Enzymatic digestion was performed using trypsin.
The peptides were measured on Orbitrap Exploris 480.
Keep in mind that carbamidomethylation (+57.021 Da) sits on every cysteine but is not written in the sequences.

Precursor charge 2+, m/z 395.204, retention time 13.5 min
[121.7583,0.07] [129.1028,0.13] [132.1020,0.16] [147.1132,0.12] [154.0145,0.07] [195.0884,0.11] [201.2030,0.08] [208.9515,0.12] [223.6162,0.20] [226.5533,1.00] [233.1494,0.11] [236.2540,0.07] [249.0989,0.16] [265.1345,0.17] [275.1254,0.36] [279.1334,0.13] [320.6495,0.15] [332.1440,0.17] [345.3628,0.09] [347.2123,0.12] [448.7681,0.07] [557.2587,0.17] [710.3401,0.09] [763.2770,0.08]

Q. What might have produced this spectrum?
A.
#1 HHGPQTL: good, 90%

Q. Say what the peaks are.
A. [(132.1020, "y1"), (233.1494, "y2"), (275.1254, "b2"), (279.1334, "b5++"), (320.6495, "b6-H2O++"), (332.1440, "b3"), (557.2587, "b5")]